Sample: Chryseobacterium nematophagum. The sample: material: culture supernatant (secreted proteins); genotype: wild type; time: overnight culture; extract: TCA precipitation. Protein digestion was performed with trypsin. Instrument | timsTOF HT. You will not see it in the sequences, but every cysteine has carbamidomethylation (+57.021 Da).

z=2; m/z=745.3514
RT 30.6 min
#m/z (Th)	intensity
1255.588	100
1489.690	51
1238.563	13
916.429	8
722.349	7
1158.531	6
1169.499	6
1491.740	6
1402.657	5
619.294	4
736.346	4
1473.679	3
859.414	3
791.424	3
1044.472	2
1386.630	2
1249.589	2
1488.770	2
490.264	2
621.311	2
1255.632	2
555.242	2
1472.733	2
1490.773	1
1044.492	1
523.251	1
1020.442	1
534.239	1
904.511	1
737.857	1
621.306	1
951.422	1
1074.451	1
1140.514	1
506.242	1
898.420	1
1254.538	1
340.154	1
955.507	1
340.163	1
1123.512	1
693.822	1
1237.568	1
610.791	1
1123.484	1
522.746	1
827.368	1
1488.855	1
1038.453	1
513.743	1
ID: SFPNQGHTMNASAK
Estimated confidence: very high
Modified residues: none
Monoisotopic mass: 1488.6780 Da
Precursor mass error: +6.9 ppm
Intensity explained: 81%
Source protein: Alpha/beta hydrolase (D1632_03905, A0A3M7LG72)
Position in protein: 289-302
Order not fixed by the main ion series: N10-K14
Peak identities:
- 340.163: internal PNQ
- 490.264: y(5)
- 513.743: y(10)-18^2
- 522.746: y(10)^2
- 523.251: y(10)^2 13C
- 534.239: internal PNQGH
- 619.294: y(12)-18^2
- 621.306: y(6)
- 722.349: y(7)
- 736.346: precursor-18^2
- 859.414: y(8)
- 898.420: y(9)-18
- 916.429: y(9)
- 1044.492: y(10)
- 1140.514: y(11)-18
- 1158.531: y(11)
- 1237.568: y(12)-18
- 1238.563: y(12)-17
- 1254.538: b(12)-18
- 1255.588: y(12)
- 1402.657: y(13)
- 1489.690: precursor